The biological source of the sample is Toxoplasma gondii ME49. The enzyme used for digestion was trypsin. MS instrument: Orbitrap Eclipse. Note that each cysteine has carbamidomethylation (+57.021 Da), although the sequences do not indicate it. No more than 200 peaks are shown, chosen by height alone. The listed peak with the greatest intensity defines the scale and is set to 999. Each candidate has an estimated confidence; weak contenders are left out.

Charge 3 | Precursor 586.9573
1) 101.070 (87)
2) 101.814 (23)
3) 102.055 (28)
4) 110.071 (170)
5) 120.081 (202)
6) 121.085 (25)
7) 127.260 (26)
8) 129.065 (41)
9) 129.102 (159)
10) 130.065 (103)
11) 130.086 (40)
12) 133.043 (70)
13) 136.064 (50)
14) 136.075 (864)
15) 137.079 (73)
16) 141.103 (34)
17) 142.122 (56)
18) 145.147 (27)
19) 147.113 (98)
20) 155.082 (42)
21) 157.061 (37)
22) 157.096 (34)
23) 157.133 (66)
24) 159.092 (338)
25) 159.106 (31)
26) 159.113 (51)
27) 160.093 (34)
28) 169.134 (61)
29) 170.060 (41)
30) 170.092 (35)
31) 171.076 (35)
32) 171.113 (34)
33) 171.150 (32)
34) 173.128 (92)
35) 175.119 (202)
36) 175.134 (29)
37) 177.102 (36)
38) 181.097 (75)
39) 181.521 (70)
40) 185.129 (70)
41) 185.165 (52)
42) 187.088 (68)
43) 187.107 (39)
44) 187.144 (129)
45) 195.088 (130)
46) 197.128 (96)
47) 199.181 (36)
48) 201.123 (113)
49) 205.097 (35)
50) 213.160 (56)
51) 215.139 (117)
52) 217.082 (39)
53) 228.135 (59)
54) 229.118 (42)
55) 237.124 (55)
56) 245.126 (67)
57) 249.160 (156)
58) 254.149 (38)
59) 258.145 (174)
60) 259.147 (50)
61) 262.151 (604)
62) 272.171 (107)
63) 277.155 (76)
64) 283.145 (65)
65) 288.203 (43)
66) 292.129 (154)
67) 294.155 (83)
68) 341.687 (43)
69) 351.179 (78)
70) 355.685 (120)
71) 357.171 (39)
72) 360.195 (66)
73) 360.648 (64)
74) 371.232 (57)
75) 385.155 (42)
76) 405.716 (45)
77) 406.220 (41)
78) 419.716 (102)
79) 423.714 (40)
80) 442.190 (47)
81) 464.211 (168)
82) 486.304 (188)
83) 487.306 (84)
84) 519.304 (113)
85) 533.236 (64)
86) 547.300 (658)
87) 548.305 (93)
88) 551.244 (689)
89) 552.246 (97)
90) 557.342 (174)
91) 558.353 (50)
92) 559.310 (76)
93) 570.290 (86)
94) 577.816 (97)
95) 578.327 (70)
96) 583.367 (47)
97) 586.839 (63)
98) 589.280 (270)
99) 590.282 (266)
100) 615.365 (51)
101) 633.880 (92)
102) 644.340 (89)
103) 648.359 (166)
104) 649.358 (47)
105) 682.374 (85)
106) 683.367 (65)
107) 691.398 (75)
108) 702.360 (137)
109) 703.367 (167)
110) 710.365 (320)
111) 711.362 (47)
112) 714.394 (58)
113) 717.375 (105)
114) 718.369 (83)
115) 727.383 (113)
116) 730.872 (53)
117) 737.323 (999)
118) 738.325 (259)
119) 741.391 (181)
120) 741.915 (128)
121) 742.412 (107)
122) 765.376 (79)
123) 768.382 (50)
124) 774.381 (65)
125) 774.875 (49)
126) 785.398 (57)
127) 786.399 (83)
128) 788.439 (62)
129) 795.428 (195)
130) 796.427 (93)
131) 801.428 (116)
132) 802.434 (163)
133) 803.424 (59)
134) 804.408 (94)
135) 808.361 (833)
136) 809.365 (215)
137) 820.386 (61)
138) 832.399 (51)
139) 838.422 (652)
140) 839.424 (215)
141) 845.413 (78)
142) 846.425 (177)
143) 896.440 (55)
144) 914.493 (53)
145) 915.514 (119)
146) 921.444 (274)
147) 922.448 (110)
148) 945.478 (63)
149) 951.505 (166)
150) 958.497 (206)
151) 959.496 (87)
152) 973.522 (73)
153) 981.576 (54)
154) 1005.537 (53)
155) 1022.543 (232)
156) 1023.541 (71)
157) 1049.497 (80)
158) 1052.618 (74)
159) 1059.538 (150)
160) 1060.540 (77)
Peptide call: GHVGPVYQLAWSSDSR (99%)
Monoisotopic mass: 1757.8485 Da
Precursor error: +0.9 ppm
Source protein: Notchless, putative (TGME49_215740, S8G472)
Location: 454-469
Organism: Toxoplasma gondii
Precursor neutral mass: 1757.850 Da
Order not shown by the fragments: G1-H2, P5-V6, S13-D14
Peak annotations: y_6 737.323, immonium Y 136.075, y_7 808.361, y_5 551.244, b_6 547.300, b_8 838.422, y_2 262.151, immonium W 159.092, b_7 710.365, y_8 921.444, y_6 13C 738.325, b_10 1022.543, y_7 13C 809.365, b_8 13C 839.424, y_1 175.119, immonium H 110.071, y_4 464.211, b_9 951.505, internal-VG-CO 129.102, internal-YQ 292.129, b_2 195.088, b_7^2+ 355.685, a_6 519.304, y_8 13C 922.448, b_8^2+ 419.716, y_5 13C 552.246, internal-PV 197.128, b_6 13C 548.305, immonium Q 101.070, b_3 294.155, y_9 1049.497, b_4 351.179, immonium Y 13C 137.079, b_10 13C 1023.541, internal-LA 185.129, y_2-NH3 245.126, internal-PVY 360.195, internal-LA-CO 157.133, y_14-NH3^2+ 774.381, y_6-NH3^2+ 360.648, y_5-H2O 533.236, internal-PV-CO 169.134, b_7 13C 711.362, internal-GP 155.082, internal-VGP 254.149, immonium W 13C 160.093, internal-VG 157.096